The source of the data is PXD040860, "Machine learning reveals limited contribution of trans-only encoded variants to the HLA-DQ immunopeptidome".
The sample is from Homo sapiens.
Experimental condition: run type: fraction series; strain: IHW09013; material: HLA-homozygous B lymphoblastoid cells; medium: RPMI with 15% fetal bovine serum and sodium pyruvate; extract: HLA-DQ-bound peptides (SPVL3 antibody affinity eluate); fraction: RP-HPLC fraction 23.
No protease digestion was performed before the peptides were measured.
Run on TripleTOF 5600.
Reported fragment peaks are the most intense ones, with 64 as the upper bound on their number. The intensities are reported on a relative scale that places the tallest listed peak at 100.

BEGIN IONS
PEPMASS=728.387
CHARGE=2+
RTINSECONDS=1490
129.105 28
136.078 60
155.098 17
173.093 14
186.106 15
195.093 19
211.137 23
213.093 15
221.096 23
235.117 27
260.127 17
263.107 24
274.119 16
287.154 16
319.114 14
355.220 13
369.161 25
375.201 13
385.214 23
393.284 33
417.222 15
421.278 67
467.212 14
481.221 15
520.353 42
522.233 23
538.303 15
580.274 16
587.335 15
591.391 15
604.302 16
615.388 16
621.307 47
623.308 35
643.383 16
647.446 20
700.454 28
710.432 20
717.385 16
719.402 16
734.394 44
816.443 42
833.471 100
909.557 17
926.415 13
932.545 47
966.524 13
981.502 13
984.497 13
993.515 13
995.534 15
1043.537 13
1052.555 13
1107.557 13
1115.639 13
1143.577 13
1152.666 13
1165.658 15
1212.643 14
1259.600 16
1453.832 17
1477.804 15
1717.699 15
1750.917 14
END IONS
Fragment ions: 136.078 immonium Y; 467.212 y4; 522.233 b5; 621.307 b6; 623.308 y6; 734.394 b7; 816.443 b8-NH3; 833.471 b8; 932.545 b9
Best hit: NVNHGVLVVGYGDL
Confidence: highly likely, 90%
Modified residues: none | Intensity explained: 29% | Cleavages seen: 6 of 13 | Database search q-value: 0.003 | Protein: Cathepsin S (CTSS, P25774) | Organism: Homo sapiens | Precursor neutral mass: 1454.759 Da | Order not fixed by the main ion series: N1-G5, Y11-L14